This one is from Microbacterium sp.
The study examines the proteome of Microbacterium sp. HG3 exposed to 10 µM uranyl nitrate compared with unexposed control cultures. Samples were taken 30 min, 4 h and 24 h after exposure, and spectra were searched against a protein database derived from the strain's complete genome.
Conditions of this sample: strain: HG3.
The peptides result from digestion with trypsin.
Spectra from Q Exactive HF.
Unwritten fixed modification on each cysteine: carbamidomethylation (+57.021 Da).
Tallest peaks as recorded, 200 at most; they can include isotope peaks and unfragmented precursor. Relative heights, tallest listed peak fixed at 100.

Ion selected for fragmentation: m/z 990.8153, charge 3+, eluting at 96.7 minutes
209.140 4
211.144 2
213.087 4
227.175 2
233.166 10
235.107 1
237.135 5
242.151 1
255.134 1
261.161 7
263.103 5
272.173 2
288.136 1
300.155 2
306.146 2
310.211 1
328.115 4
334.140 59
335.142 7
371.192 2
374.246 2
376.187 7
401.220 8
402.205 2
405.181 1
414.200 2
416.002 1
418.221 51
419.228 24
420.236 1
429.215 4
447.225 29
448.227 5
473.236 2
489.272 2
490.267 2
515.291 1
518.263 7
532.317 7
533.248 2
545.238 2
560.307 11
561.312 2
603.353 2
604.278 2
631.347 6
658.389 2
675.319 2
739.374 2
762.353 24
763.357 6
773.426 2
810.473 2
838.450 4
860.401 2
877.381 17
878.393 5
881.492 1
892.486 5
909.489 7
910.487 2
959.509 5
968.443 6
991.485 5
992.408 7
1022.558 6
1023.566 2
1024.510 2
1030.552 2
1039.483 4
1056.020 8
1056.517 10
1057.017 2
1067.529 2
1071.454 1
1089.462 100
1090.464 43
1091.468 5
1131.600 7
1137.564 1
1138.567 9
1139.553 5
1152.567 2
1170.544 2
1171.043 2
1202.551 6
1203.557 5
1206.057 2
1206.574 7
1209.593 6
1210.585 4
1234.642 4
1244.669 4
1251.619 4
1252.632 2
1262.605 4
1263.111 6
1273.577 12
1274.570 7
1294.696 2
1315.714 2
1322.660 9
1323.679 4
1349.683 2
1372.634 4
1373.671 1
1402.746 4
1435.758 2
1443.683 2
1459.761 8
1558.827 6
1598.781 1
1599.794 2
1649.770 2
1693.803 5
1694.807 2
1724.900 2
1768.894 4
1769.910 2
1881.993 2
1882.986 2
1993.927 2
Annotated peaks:
y3	418.221
y4	533.248
y5	604.278
y6	675.319
y7	762.353
y8	877.381
y10	1089.462
y10++	545.238
y11	1202.551
y12	1273.577
y13	1372.634
y14	1443.683
y20++	1056.020
y22++	1170.544
y23++	1206.057
y24++	1262.605
b3	334.140
b4	447.225
b5	560.307
b6	631.347
b8	860.401
b15	1598.781
b17	1768.894
b18	1881.993
y10-H2O	1071.454
b4-H2O	429.215
b22-H2O++	1139.553
a3	306.146
a4	419.228
a5	532.317
a6	603.353
int(IP)	211.144
int(DP)	213.087
int(IL)	227.175
int(FI-CO)	233.166
int(DF-CO)	235.107
int(AVA)	242.151
int(FI)	261.161
int(DF)	263.103
int(DPD)	328.115
int(FIL)	374.246
int(DFI)	376.187
int(LAND)	414.200
int(DFIL)	489.272
b3 iso1	335.142
b4 iso1	448.227
b5 iso1	561.312
y7 iso1	763.357
y20++ iso1	1056.517
y20++ iso2	1057.017
y10 iso1	1090.464
y10 iso2	1091.468
y22++ iso1	1171.043
y11 iso1	1203.557
y24++ iso1	1263.111
y12 iso1	1274.570
b15 iso1	1599.794
b17 iso1	1769.910
b18 iso1	1882.986
Ranked matches:
  ADFILANDPDADRLAVAIPDDSAADGWR: 0.99
Error: +2.9 ppm; Explained intensity: 72%; Bond coverage: 16 of 27
Probably mixed in: HVVDDKVVPIVGGVVGSALTAWDVANAKR/3 at m/z 991.55, with b2 237.135, y7 773.426, b8 892.486, y8 959.509, y11 1244.669, y12 1315.714, y13 1402.746, y14 1459.761, y15 1558.827